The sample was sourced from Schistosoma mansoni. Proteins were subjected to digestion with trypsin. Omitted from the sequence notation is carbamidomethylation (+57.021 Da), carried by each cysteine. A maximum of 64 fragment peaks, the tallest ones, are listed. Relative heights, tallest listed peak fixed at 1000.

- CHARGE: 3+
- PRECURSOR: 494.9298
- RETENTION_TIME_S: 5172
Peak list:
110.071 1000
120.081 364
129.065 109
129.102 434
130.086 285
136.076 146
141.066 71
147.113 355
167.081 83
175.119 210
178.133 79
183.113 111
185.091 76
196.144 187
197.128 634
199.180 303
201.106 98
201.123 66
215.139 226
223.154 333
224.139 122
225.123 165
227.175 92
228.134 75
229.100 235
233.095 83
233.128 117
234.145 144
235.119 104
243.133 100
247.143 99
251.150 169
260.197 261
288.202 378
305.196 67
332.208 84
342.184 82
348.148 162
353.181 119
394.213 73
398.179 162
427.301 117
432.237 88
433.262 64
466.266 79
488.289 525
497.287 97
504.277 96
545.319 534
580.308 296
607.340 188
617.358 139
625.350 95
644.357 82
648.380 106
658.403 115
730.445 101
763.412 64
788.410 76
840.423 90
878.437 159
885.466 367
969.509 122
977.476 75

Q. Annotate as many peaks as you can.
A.
110.071,H immonium
488.289,y4
129.102,y1-H2O
885.466,y7
147.113,y1
580.308,b5-H2O
130.086,y1-NH3
260.197,y2
225.123,b2-NH3
398.179,internal PYH
136.076,Y immonium
224.139,b2-H2O
353.181,b3-H2O
625.350,y5
840.423,b7-H2O
342.184,internal PMI
466.266,b4-H2O
788.410,y6
977.476,b8-H2O

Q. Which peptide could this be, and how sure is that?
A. QLELNPYHPMIK 99%

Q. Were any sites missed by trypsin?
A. None were missed.